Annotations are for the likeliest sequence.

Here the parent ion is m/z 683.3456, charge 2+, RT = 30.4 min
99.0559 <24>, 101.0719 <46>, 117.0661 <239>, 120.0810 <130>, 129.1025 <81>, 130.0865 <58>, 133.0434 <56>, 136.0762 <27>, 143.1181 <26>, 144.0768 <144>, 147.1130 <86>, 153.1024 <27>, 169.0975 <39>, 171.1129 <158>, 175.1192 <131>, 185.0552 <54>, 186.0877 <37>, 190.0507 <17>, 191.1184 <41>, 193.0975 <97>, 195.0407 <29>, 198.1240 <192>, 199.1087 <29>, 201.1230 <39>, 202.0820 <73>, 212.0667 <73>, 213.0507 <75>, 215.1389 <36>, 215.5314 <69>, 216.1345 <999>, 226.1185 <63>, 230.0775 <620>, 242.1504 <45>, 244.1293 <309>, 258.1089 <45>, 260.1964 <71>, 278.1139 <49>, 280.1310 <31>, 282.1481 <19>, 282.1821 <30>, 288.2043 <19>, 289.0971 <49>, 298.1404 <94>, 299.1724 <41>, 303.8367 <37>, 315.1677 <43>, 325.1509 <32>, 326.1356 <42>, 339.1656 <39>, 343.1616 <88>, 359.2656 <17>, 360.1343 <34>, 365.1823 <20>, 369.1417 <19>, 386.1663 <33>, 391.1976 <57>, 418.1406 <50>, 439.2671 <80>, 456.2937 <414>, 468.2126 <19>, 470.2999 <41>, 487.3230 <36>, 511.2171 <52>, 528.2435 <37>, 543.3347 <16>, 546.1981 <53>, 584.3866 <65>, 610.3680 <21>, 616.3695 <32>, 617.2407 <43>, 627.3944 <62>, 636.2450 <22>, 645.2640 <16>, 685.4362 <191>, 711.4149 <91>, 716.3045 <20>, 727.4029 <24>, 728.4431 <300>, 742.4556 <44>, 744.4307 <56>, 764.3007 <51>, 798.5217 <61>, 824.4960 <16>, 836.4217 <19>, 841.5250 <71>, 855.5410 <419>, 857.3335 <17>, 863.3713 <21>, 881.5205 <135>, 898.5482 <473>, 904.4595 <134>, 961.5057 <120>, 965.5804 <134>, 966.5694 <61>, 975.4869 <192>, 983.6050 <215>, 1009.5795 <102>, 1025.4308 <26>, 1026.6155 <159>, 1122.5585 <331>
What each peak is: y1 = 147.1130 | y2 = 260.1964 | y3 = 359.2656 | y4 = 487.3230 | y5 = 616.3695 | y6 = 744.4307 | y7 = 904.4595 | y8 = 975.4869 | y9 = 1122.5585 | b2 = 244.1293 | b3 = 391.1976 | y1-H2O = 129.1025 | y1-NH3 = 130.0865 | y4-NH3 = 470.2999 | y6-NH3 = 727.4029 | b2-H2O = 226.1185 | a1 = 117.0661 | a2 = 216.1345 | internal AC(cam)Q = 360.1343 | internal QEQ = 386.1663 | internal C(cam)QE = 418.1406 | internal C(cam)QEQ = 546.1981 | Imm-Q = 101.0719 | Imm-F = 120.0810 | Imm-C(cam) = 133.0434
Suggested sequence: (cam)-SVFAC(cam)QEQVLK
Conf.: 70%
Also possible: anything else (confidence 30%)
Observed mass: 1364.677 Da

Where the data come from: Sample origin: Mus musculus. Sample conditions: strain: C57BL/6; material: knee joint cartilage; health: osteoarthritis (anterior cruciate ligament transection). Proteolytic enzyme: trypsin. Acquisition was done on Q Exactive HF.